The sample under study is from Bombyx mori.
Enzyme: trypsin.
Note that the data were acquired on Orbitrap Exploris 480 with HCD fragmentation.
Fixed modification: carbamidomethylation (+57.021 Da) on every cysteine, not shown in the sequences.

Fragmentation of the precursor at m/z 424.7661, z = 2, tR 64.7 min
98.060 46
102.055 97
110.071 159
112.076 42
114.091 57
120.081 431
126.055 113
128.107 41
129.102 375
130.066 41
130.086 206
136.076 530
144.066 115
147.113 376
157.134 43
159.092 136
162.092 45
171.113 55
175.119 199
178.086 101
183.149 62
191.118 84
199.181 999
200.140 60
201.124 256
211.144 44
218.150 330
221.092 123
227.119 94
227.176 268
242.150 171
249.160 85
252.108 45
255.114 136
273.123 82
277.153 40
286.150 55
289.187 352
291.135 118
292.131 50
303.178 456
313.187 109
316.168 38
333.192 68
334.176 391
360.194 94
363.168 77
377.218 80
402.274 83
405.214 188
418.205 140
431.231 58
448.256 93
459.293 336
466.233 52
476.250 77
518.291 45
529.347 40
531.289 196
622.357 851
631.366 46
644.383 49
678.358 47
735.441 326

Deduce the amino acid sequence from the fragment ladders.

The neutral mass of the precursor (m/z 424.7661, 2+) is 847.518 Da.

y ions: C-terminus first, starting mass water plus a proton (19.018):
y1 147.113: +128.095 = K
y2 218.150: +71.037 = A
y3 289.187: +71.037 = A
y4 402.274: +113.087 = L/I
y5 459.293: +57.019 = G
y6 622.357: +163.064 = Y
y7 735.441: +113.084 = L/I
Going from the last y ion to the whole peptide (MH+): 113.08 = L/I

The peptide that matches is ILYGLAAK, with a calculated mass of 847.517 Da. Telling L from I takes more than these masses.

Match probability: 99%
Peaks accounted for: 129.102: y(1)-H2O; 130.086: y(1)-NH3; 136.076: immonium Y; 147.113: y(1); 171.113: internal GL; 199.181: a(2); 200.140: y(2)-H2O; 201.124: y(2)-NH3; 218.150: y(2); 221.092: internal YG; 227.176: b(2); 242.150: internal GLA; 249.160: internal LY-CO; 277.153: internal LY; 289.187: y(3); 313.187: internal GLAA; 334.176: internal LYG; 402.274: y(4); 405.214: internal YGLA; 459.293: y(5); 622.357: y(6); 735.441: y(7)